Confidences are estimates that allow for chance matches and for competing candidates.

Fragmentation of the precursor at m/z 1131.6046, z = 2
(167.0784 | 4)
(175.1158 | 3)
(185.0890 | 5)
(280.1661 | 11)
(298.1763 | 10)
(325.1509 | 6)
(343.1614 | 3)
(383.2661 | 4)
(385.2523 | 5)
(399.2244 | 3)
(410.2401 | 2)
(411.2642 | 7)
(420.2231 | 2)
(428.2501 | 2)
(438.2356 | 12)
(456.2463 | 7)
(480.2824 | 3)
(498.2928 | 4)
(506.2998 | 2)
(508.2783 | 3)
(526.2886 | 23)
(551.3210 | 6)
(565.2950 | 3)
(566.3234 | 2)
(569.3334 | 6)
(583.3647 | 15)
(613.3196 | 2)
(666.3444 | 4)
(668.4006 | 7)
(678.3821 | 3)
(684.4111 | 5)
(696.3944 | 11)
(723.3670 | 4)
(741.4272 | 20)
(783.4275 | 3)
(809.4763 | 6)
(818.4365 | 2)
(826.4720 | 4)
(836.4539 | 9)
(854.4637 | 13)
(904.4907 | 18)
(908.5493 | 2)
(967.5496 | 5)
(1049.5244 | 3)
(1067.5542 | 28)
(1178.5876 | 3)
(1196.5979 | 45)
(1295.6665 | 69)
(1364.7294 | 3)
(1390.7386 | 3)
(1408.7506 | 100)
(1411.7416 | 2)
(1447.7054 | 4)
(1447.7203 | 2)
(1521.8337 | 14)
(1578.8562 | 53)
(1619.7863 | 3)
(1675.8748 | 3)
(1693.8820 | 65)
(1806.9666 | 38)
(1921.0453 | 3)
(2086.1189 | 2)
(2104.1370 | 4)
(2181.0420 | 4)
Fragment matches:
m/z 385.2523: y3
m/z 684.4111: y6
m/z 741.4272: y7
m/z 904.4907: y8
m/z 1067.5542: y9
m/z 1196.5979: y10
m/z 1295.6665: y11
m/z 1408.7506: y12
m/z 1521.8337: y13
m/z 1578.8562: y14
m/z 1693.8820: y15
m/z 1806.9666: y16
m/z 2104.1370: y19
m/z 343.1614: b4
m/z 456.2463: b5
m/z 569.3334: b6
m/z 854.4637: b9
m/z 967.5496: b10
m/z 1178.5876: y10-H2O
m/z 1390.7386: y12-H2O
m/z 1675.8748: y15-H2O
m/z 2086.1189: y19-H2O
m/z 325.1509: b4-H2O
m/z 438.2356: b5-H2O
m/z 551.3210: b6-H2O
m/z 666.3444: b7-H2O
m/z 723.3670: b8-H2O
m/z 836.4539: b9-H2O
m/z 428.2501: a5
m/z 826.4720: a9
m/z 280.1661: PSL-H2O internal
m/z 298.1763: PSL internal
m/z 383.2661: GIIV internal
m/z 399.2244: LLDG internal
m/z 411.2642: PSLL internal
m/z 526.2886: PSLLD internal
Peptide candidates:
#1 ASPSLLDGIIVEYYGTPTPLR - 99%
Mods: none; Molecular formula: C104H164N24O32; Calculated monoisotopic mass: 2261.1943 Da; Precursor error: +0.1 ppm; Bond coverage: 14 of 20; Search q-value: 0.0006; Protein's organism: Enterobacter cloacae; Order not fixed by the main ion series: A1-S2, P3-S4, T16-T18, P19-R21

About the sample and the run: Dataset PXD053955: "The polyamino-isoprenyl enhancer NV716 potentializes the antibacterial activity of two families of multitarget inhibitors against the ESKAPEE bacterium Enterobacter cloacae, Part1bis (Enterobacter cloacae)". This one is from Enterobacter cloacae. Proteins were digested with trypsin. MS instrument: Q Exactive Plus. Charge deconvolution was applied to those fragments whose charge was readable.